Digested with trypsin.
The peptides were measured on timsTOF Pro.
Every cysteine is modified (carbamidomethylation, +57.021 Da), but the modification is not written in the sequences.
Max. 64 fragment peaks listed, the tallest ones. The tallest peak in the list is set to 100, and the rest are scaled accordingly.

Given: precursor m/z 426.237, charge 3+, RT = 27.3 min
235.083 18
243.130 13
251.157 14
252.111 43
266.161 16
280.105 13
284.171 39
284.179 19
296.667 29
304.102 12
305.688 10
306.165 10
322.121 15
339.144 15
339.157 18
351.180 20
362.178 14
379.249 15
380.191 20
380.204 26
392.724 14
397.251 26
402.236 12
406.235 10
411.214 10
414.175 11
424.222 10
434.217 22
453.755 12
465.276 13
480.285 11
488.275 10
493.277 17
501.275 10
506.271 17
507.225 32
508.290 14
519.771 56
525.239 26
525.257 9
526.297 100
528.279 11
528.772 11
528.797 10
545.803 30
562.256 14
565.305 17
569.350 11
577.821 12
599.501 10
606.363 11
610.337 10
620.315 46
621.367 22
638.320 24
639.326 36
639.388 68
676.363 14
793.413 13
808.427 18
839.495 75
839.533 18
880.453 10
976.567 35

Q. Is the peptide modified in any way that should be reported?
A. None to report.

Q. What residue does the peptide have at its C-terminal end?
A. K = lysine.

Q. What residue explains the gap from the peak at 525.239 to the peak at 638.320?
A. Measured gap 113.081 versus residue mass 113.084: a match to leucine or isoleucine (L/I).

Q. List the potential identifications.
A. SVNHSLLELHK (very strong, 99%)

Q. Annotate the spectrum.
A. {"y2": 284.17, "y3": 397.25, "y4": 526.30, "y5": 639.39, "y7": 839.50, "y8": 976.57, "y9++": 545.80, "b5": 525.24, "b6": 638.32, "b8": 880.45, "y2-H2O": 266.16, "y4-H2O": 508.29, "y5-H2O": 621.37, "b5-H2O": 507.23, "b6-H2O": 620.32, "VNH internal": 351.18, "ELH internal": 380.19, "LELH internal": 493.28}